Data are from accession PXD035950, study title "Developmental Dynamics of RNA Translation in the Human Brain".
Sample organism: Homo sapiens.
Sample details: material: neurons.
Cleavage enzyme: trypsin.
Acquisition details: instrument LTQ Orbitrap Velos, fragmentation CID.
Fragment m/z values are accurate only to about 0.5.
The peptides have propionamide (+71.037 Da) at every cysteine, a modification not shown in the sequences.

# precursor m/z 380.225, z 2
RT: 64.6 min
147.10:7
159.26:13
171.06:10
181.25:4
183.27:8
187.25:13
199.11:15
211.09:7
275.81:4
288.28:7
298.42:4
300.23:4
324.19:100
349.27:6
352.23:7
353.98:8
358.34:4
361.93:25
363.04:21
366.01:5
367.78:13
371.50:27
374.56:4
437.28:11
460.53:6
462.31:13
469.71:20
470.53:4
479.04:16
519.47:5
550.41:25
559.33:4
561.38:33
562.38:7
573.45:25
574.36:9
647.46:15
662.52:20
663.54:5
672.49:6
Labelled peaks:
147.10	y(1) +K
349.27	y(3) +AM
462.31	y(4) +L
561.38	y(5) +V
662.52	y(6) +T
199.11	b(2) +PT
181.25	b(2)-H2O
171.06	a(2)
371.50	p-H2O^2+
562.38	y(5) iso1
663.54	y(6) iso1
Leading candidate: PTVLAMK (98%)
Modifications: none; Explained intensity: 27%; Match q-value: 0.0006; Species: Homo sapiens; Observed mass: 758.435 Da; Cleavage: one end was not made by the enzyme